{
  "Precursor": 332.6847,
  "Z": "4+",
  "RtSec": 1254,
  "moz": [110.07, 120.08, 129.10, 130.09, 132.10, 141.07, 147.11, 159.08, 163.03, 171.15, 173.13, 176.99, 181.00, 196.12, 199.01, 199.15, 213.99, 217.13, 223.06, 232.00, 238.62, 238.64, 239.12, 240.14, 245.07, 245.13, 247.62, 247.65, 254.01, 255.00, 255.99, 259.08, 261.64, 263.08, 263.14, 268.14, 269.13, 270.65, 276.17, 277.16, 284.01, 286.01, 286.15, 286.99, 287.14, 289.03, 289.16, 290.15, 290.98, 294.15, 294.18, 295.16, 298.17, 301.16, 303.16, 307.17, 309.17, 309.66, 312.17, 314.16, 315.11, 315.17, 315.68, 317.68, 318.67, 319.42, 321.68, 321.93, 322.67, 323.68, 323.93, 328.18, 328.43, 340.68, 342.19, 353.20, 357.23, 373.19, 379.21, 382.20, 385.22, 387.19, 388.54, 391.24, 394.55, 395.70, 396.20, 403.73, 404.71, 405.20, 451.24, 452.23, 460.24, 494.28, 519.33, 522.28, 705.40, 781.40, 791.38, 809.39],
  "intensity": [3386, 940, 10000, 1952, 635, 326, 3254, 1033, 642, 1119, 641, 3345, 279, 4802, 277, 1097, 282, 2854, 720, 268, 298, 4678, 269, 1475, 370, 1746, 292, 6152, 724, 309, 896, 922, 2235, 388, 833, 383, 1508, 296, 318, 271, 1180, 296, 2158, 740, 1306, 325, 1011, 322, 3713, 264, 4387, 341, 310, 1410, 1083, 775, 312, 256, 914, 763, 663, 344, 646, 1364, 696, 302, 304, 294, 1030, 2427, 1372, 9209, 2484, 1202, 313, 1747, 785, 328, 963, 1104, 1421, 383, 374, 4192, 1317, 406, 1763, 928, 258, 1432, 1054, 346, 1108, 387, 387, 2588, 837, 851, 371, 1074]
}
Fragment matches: {"Imm-H": 110.07, "Imm-F": 120.08, "y1-H2O+": 129.10, "y1-NH3+": 130.09, "internal TG-H2O": 141.07, "y1+": 147.11, "internal TG": 159.08, "y3++": 196.12, "internal PF-CO": 217.13, "internal HT": 239.12, "internal PF": 245.13, "b4++": 261.64, "b2-H2O+": 268.14, "b2-NH3+": 269.13, "y2-H2O+": 276.17, "y2-NH3+": 277.16, "b2+": 286.15, "y2+": 294.18, "b5-H2O++": 303.16, "b5++": 312.17, "y8+++": 315.17, "y5-H2O++": 315.68, "p-H2O++++": 328.18, "p-NH3++++": 328.43, "b6++": 340.68, "y6++": 353.20, "a3+": 357.23, "b3+": 385.22, "y3+": 391.24, "b10+++": 394.55, "b7-H2O++": 396.20, "y7++": 403.73, "b7++": 405.20, "b8-H2O++": 460.24, "a4+": 494.28, "y4+": 519.33, "b4+": 522.28, "y6+": 705.40, "a7+": 781.40, "b7-H2O+": 791.38, "b7+": 809.39}
Best match: ERVHTGEKPFK
Assignment confidence: confident
Modified residues: none
Calculated mass: 1326.7044 Da
Precursor error: +4.0 ppm
Cleavages seen: 9 of 10
Source protein: Zinc finger protein 230 (ZNF230, Q9UIE0)
Protein positions: 215-225

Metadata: The biological source of the sample is Homo sapiens. Enzymatic digestion was performed using trypsin. Fragmentation was done with HCD.